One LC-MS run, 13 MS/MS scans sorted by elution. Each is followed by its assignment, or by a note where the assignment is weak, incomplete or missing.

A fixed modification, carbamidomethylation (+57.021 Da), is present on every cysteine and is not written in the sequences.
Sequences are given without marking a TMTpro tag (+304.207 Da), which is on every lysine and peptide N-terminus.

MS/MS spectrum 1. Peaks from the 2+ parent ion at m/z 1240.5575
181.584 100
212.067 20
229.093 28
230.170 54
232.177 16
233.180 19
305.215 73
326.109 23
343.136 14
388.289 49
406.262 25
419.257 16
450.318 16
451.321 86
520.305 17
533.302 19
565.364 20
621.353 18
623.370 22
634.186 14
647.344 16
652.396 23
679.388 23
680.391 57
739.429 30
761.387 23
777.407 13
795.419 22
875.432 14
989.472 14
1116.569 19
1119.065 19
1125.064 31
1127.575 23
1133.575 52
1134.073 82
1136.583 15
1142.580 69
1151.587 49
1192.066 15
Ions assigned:
451.321  y1
565.364  y2
652.396  y3
739.429  y4
406.262  b1
520.305  b2
621.353  b3
795.419  b5
777.407  b5-H2O
343.136  internal NNN
305.215  cleaved tag
Best candidate: TNTSSRNS(ph)S(ph)NNNSSNK [0.45]; or TNTSS(ph)RNSS(ph)NNNSSNK [0.10]; or TNTS(ph)SRNSS(ph)NNNSSNK [0.10]; or TNTSS(ph)RNS(ph)SNNNSSNK [0.10]
Precursor neutral mass: 2479.100 Da

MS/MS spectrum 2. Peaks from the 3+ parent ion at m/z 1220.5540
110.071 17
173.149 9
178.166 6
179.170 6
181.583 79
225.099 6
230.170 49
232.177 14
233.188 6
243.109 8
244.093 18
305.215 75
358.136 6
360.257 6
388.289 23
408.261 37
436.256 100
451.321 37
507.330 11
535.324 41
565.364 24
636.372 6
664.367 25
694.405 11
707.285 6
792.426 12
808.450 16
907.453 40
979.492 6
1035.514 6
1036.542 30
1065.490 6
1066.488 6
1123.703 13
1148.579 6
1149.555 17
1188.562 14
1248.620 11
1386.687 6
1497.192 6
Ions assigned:
451.321  y1
565.364  y2
694.405  y3
808.450  y4
1036.542  y6
436.256  b1
535.324  b2
664.367  b3
792.426  b4
907.453  b5
1035.514  b7
1149.555  b8
1248.620  b9
408.261  a1
507.330  a2
636.372  a3
243.109  internal QN
244.093  internal QD
358.136  internal DQN
110.071  imm H
305.215  cleaved tag
Best candidate: MVEQDAGNVHS(ph)NNRDQNSNEPMNENK [0.60]; or MVEQDAGNVHSNNRDQNS(ph)NEPMNENK [0.40]
Organism: Plasmodium falciparum | Precursor neutral mass: 3658.640 Da

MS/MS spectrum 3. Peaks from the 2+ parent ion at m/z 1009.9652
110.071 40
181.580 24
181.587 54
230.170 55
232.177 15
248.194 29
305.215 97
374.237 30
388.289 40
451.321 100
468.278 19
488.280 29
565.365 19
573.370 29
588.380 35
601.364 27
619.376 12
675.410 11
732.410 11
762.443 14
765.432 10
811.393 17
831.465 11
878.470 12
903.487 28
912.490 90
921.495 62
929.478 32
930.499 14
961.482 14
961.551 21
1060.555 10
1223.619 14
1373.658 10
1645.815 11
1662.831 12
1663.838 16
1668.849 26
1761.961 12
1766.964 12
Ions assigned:
451.321  y1
588.380  y2
675.410  y3
762.443  y4
831.465  y5-H3PO4
488.280  b2-H3PO4
601.364  b3-H3PO4
878.470  b5-H3PO4
110.071  imm H
305.215  cleaved tag
Best candidate: S(ph)NIYNNS(ph)SSHK [0.95]
Organism: Plasmodium falciparum | Precursor neutral mass: 2017.916 Da

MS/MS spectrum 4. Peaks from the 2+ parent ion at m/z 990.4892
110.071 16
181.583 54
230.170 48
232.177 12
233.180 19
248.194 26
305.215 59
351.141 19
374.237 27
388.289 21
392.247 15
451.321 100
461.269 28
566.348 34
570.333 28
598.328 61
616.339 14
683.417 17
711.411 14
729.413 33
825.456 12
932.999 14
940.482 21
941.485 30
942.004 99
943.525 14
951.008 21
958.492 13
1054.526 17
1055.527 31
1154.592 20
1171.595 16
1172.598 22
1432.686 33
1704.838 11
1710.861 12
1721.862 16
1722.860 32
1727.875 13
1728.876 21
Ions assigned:
451.321  y1
566.348  y2
729.413  y3
1171.595  y7
392.247  b1
461.269  b2-H3PO4
598.328  b3-H3PO4
711.411  b4-H3PO4
825.456  b5-H3PO4
940.482  b6-H3PO4
1054.526  b7-H3PO4
110.071  imm H
305.215  cleaved tag
1172.598  y7 isotope
Best candidate: SS(ph)HINDNVYDK [0.90]; or S(ph)SHINDNVYDK [0.10]
Organism: Plasmodium falciparum | Precursor neutral mass: 1978.964 Da

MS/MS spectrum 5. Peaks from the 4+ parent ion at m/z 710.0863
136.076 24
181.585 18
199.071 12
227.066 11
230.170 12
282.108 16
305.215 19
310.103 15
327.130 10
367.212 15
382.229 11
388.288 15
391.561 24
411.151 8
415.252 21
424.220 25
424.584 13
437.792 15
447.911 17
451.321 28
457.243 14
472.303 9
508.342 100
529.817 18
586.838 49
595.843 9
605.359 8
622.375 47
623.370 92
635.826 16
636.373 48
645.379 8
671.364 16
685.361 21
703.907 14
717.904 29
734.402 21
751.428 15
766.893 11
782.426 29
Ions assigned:
451.321  y1
508.342  y2
623.370  y3
751.428  y4
437.792  b2++
635.826  b5++
424.220  b5+++
685.361  b6++
457.243  b6+++
766.893  b7++
605.359  y3-H2O
734.402  y4-NH3
367.212  y4-H2O++
472.303  b3-H3PO4++
529.817  b4-H3PO4++
586.838  b5-H3PO4++
636.373  b6-H3PO4++
717.904  b7-H3PO4++
782.426  b8-H3PO4++
136.076  imm Y
305.215  cleaved tag
Best candidate: KHS(ph)DNVYEES(ph)EQDGK [0.99]
Organism: Plasmodium falciparum | Precursor neutral mass: 2836.316 Da

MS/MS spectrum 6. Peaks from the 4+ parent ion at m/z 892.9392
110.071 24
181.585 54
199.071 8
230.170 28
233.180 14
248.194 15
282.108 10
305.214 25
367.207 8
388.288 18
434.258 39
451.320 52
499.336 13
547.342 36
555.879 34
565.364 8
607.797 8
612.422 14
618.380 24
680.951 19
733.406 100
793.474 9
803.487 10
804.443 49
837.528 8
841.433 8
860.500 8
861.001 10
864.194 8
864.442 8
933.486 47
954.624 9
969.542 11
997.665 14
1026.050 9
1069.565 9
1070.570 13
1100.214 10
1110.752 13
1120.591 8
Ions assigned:
451.320  y1
997.665  y3
499.336  y3++
1110.752  y4
555.879  y4++
612.422  y5++
680.951  y6++
860.500  y9++
1026.050  y12++
1069.565  y13++
434.258  b1
547.342  b2
618.380  b3
733.406  b4
804.443  b5
933.486  b6
110.071  imm H
305.214  cleaved tag
861.001  y9++ isotope
Best candidate: ELADAETT(ph)DTSDSEDEDHIINKK [0.35]; or ELADAETTDT(ph)SDSEDEDHIINKK [0.30]; or ELADAETTDTS(ph)DSEDEDHIINKK [0.20]; or ELADAET(ph)TDTSDSEDEDHIINKK [0.10]
Organism: Plasmodium falciparum | Precursor neutral mass: 3567.728 Da

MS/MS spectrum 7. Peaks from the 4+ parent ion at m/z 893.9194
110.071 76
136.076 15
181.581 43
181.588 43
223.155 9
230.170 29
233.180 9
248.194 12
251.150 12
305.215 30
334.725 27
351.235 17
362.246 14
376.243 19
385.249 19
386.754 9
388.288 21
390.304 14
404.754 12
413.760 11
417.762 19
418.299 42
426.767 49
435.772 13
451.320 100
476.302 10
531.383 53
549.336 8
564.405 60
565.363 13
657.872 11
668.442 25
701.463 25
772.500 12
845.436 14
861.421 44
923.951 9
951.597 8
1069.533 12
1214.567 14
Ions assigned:
451.320  y1
564.405  y2
701.463  y3
351.235  y3++
772.500  y4
386.754  y4++
418.299  b1
531.383  b2
668.442  b3
334.725  b3++
385.249  b4++
435.772  b5++
549.336  b7++
376.243  b4-H2O++
426.767  b5-H2O++
951.597  b6-H2O
476.302  b6-H2O++
390.304  a1
223.155  internal LH-CO
251.150  internal LH
110.071  imm H
136.076  imm Y
305.215  cleaved tag
Best candidate: ILHTTVQTDYSS(ph)NRS(ph)NCETEAHLK [0.10]; or ILHTTVQTDYS(ph)S(ph)NRSNCETEAHLK [0.10]; or ILHTTVQTDYS(ph)SNRS(ph)NCETEAHLK [0.05]; or ILHTTVQT(ph)DYSSNRS(ph)NCETEAHLK [0.05]
Precursor neutral mass: 3571.648 Da

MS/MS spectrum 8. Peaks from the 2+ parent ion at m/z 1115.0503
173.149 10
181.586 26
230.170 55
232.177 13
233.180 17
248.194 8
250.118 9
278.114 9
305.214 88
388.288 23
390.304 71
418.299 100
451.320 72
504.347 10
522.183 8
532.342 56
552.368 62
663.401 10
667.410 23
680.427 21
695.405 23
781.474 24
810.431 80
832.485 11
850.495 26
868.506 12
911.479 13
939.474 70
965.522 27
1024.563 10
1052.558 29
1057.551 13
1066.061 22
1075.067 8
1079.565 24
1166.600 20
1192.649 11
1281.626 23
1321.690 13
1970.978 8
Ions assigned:
451.320  y1
552.368  y2
680.427  y3
781.474  y4
418.299  b1
532.342  b2
695.405  b3
810.431  b4
939.474  b5
1052.558  b6
1166.600  b7
1281.626  b8
663.401  y3-NH3
850.495  y5-H3PO4
965.522  y6-H3PO4
1079.565  y7-H3PO4
1192.649  y8-H3PO4
1321.690  y9-H3PO4
390.304  a1
504.347  a2
667.410  a3
911.479  a5
1024.563  a6
1066.061  parent-H3PO4++
250.118  internal NY-CO
278.114  internal NY
522.183  internal NYDE
305.214  cleaved tag
Best candidate: INYDELNDS(ph)TQTK [0.98]
Organism: Plasmodium falciparum | Precursor neutral mass: 2228.086 Da

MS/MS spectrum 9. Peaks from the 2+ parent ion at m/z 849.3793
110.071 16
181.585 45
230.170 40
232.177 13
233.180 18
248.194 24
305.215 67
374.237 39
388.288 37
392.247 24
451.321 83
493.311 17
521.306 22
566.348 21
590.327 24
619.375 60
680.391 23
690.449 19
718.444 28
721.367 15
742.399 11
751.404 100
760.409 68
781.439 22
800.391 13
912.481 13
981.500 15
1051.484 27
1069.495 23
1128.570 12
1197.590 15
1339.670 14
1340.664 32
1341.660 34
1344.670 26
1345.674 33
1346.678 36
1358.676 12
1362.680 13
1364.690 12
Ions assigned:
451.321  y1
566.348  y2
680.391  y3
781.439  y4
912.481  y5
981.500  y6-H3PO4
1128.570  y7-H3PO4
521.306  b2-H3PO4
800.391  parent-H3PO4++
305.215  cleaved tag
Best candidate: S(ph)FS(ph)MTNDK [0.99]
Organism: Plasmodium falciparum | Precursor neutral mass: 1696.744 Da

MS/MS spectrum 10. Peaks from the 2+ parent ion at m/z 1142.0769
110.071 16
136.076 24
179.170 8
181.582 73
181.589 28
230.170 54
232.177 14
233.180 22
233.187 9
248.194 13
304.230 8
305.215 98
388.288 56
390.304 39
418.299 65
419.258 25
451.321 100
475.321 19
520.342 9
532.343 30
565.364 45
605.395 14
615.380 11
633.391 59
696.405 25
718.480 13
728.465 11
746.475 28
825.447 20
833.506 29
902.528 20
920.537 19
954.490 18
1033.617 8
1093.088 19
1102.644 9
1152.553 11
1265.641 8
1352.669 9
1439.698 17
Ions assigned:
451.321  y1
565.364  y2
696.405  y3
825.447  y4
954.490  y5
418.299  b1
475.321  b2
532.343  b3
633.391  b4
746.475  b5
833.506  b6
920.537  b7
1033.617  b8
1152.553  y7-H3PO4
1265.641  y8-H3PO4
1352.669  y9-H3PO4
1439.698  y10-H3PO4
615.380  b4-H2O
728.465  b5-H2O
902.528  b7-H2O
1102.644  b9-H3PO4
390.304  a1
605.395  a4
718.480  a5
1093.088  parent-H3PO4++
305.215  cleaved tag
Best candidate: LGGTISSIS(ph)EEEMNK [0.99]
Organism: Plasmodium falciparum | Precursor neutral mass: 2282.139 Da

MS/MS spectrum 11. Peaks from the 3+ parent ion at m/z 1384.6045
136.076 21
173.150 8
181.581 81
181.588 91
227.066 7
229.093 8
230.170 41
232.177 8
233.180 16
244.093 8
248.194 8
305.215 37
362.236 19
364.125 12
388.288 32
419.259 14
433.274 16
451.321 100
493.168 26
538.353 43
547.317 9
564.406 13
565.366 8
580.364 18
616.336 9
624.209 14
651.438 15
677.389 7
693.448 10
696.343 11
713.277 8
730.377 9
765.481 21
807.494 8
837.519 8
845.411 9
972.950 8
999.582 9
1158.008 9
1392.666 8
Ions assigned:
451.321  y1
538.353  y2
651.438  y3
765.481  y4
999.582  y6
362.236  b1
433.274  b2
547.317  b3
616.336  b4-H3PO4
730.377  b5-H3PO4
845.411  b6-H3PO4
136.076  imm Y
305.215  cleaved tag
Best candidate: GANS(ph)NDSQRNYNFSEMNNINESS(ph)DYANLSK [0.20]; or GANS(ph)NDSQRNYNFSEMNNINES(ph)SDYANLSK [0.20]; or GANS(ph)NDS(ph)QRNYNFSEMNNINESSDYANLSK [0.10]; or GANS(ph)NDSQRNYNFS(ph)EMNNINESSDYANLSK [0.10]
Precursor neutral mass: 4150.792 Da

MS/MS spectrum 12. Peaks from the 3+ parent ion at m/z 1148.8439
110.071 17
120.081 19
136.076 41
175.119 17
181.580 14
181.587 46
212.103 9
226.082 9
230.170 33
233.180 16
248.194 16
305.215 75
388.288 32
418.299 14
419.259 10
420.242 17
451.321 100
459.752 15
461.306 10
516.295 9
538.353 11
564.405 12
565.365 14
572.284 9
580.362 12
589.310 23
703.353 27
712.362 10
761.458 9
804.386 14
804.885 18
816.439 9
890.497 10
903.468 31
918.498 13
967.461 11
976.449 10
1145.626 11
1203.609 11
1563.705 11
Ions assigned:
175.119  y1
967.461  y8
420.242  b1
918.498  b5
459.752  b5++
516.295  b6++
1145.626  b7
712.362  b9++
589.310  y5-CH4SO
816.439  y7-CH4SO
903.468  y8-CH4SO
1203.609  y11-CH4SO
703.353  b9-H2O++
804.386  b11-H3PO4++
890.497  a5
120.081  imm F
136.076  imm Y
305.215  cleaved tag
804.885  b11-H3PO4++ isotope
Best candidate: DRNVEINYDS(ph)DIDDENSVSINPSM(ox)FR [0.85]
Organism: Plasmodium falciparum | Precursor neutral mass: 3443.510 Da

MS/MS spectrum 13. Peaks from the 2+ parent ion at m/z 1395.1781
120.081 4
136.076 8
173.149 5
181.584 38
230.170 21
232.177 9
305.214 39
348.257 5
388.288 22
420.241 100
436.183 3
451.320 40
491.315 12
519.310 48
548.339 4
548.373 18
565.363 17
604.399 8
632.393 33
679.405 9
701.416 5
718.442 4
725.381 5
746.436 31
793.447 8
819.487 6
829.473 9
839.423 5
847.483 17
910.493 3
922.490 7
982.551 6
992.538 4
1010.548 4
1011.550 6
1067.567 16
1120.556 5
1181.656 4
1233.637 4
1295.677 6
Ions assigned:
451.320  y1
565.363  y2
679.405  y3
793.447  y4
922.490  y5
420.241  b1
519.310  b2
632.393  b3
746.436  b4
847.483  b5
1010.548  b6
1067.567  b7
1295.677  b9
548.339  y2-NH3
1120.556  y7-H3PO4
1233.637  y8-H3PO4
829.473  b5-H2O
992.538  b6-H2O
491.315  a2
604.399  a3
718.442  a4
819.487  a5
982.551  a6
436.183  internal NTYG
136.076  imm Y
305.214  cleaved tag
1011.550  b6 isotope
Best candidate: DVLNTYGIDYLS(ph)EENNNK [0.98]
Organism: Plasmodium falciparum | Precursor neutral mass: 2788.342 Da

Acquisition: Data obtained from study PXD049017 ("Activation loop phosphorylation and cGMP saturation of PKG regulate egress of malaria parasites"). The sample was taken from Plasmodium falciparum 3D7. The sample: strain: 3D7; material: schizonts; treatment: compound 2 for 2 h then washout for 15 min; extract: phosphopeptides (SMOAC TiO2 and Fe-NTA), high pH reversed-phase fraction; tmt mix: PKG-GFP control, pkg T695A and pkg T695E lines (rapamycin treated), 3 biological x 2 technical replicates; fraction: 4. Peptides were produced with trypsin as the protease. For these measurements the instrument was Orbitrap Eclipse and fragmentation was done by HCD.